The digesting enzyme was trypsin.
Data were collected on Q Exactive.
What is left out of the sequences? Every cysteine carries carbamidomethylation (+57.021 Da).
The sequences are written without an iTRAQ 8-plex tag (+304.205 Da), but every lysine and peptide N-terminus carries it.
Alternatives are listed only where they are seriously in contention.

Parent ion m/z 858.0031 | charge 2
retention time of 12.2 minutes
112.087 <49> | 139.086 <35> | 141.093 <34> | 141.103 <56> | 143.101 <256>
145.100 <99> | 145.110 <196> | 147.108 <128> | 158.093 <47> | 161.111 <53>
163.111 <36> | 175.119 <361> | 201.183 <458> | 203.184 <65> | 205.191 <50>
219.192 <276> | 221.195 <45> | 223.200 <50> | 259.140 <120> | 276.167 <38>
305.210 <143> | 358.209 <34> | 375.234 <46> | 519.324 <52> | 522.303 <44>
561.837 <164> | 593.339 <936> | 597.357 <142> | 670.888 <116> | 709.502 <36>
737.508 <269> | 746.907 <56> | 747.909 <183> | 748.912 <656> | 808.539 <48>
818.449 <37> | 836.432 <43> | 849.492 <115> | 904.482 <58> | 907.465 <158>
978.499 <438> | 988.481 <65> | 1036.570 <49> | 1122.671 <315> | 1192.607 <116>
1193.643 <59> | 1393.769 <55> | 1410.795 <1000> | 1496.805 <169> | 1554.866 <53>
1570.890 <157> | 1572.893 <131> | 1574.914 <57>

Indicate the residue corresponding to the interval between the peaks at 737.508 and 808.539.
The two peaks differ by 71.031; this matches alanine (A), residue mass 71.037.

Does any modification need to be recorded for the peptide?
No, there is none to report.

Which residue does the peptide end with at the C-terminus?
R (arginine).

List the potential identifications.
1. KAAQDAFVTR (99%)

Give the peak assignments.
112.087  immonium R-NH3
158.093  y1-NH3
175.119  y1
259.140  y2-NH3
276.167  y2
305.210  intact tag
358.209  y3-NH3
375.234  y3
522.303  y4
561.837  b5²⁺
593.339  y5
597.357  b6²⁺
670.888  b7²⁺
737.508  b1
808.539  b2
836.432  y7
849.492  p-NH3²⁺
907.465  y8
978.499  y9
1122.671  b5

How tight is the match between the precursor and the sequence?
Theoretical m/z = 858.0066, thus error = -4.1 ppm.